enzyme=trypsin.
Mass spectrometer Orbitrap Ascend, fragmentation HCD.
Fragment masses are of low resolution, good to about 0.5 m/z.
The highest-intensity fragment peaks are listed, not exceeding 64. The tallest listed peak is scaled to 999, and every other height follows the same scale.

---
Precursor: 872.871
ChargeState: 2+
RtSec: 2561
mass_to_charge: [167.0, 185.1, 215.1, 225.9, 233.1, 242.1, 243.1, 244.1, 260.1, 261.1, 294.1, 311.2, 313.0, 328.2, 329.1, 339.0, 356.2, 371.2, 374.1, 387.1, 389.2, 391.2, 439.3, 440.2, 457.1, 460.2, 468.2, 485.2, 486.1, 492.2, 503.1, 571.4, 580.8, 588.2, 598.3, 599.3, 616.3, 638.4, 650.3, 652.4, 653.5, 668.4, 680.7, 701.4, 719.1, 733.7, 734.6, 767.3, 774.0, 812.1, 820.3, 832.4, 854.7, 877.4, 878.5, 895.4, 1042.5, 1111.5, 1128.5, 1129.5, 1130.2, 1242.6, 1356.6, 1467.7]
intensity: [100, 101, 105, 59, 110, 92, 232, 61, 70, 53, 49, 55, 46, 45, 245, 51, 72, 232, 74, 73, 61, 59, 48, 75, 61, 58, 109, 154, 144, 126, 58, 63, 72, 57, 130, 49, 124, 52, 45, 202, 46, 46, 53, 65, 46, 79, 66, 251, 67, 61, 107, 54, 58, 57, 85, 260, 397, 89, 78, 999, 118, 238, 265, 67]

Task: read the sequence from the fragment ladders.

In neutral form, the 2+ precursor at m/z 872.871 has a mass of 1743.727 Da.

y series | from C-terminus | start H2O + H+ (19.018):
y? 242.1: +223.1 = an unresolved gap
y? 329.1: +87.0 = S
y? 492.2: +163.1 = Y
y? 652.4: +160.2 = C(+57.02)
y? 767.3: +114.9 = D
y? 895.4: +128.1 = K/Q
y? 1042.5: +147.1 = F
y? 1129.5: +87.0 = S
y? 1242.6: +113.1 = L/I
y? 1356.6: +114.0 = N
Remainder from the last y ion to MH+: 388.1 = an unresolved gap

Beginning at a proton (1.007), read the b ions from the N-terminus:
b2 261.1: +260.1 = a gap that could be E + M, or F + L/I, or L/I + M(+15.99), or P + Y
b3 389.2: +128.1 = K/Q
b4 503.1: +113.9 = N
b5 616.3: +113.2 = L/I

Combined: (260.1 Da)(K/Q)NLSF(K/Q)DC[Carbamidomethyl]YS(223.1 Da). These steps give only the mass of each gap. L is written for L/I.

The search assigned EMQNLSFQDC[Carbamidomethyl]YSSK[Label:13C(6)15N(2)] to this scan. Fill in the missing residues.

260.1 = EM (calculated 260.083)
223.1 = SK[Label:13C(6)15N(2)] (calculated 223.141)
Whole peptide: calculated 1743.732 Da, measured 1743.727.

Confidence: 0.99
Peak labels:
233.1	a2+
242.1	y2+
243.1	b2-H2O+
261.1	b2+
311.2	y3-H2O+
329.1	y3+
371.2	b3-H2O+
389.2	b3+
485.2	b4-H2O+
492.2	y4+
503.1	b4+
588.2	a5+
598.3	b5-H2O+
616.3	b5+
652.4	y5+
653.5	y5+ isotope
767.3	y6+
832.4	b7-H2O+
877.4	y7-H2O+
878.5	y7-NH3+
895.4	y7+
1042.5	y8+
1111.5	y9-H2O+
1129.5	y9+
1242.6	y10+
1356.6	y11+
1467.7	y12-NH3+